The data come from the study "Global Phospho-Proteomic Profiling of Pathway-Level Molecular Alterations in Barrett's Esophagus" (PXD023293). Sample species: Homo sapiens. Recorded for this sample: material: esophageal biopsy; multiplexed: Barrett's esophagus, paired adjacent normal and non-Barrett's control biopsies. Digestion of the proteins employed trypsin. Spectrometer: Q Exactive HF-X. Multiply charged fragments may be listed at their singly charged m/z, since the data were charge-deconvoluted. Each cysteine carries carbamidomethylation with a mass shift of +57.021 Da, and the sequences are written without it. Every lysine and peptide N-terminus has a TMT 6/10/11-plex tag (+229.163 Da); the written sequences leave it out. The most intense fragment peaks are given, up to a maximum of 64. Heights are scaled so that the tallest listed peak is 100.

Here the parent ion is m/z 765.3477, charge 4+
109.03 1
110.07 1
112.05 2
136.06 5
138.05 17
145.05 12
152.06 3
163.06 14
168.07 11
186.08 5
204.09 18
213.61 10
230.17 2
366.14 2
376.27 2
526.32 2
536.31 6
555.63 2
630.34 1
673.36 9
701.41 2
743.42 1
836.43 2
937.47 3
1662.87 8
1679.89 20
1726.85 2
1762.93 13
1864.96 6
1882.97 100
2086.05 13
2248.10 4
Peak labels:
ion	m/z
H immonium	110.07
oxonium HexNAc fragment	138.05
oxonium HexNAc-2H2O	168.07
oxonium HexNAc-H2O	186.08
oxonium HexNAc	204.09
intact tag	230.17
oxonium HexHexNAc	366.14
y1	376.27
y2	536.31
b4	630.34
y3	673.36
b5	743.42
y4	836.43
y5	937.47
Y0	1679.89
Y1	1882.97
Y2	2086.05
Y3	2248.10
Proposed peptide: ASQN(HexNAc2Hex6)ITYHCK [fairly confident]
PTMs: an N-glycan of composition HexNAc2Hex6 on N4
Theoretical neutral mass: 3057.3624 Da
Bonds covered: 6 of 9
Observed mass: 3057.362 Da
Stretches of unproven order: A1-N4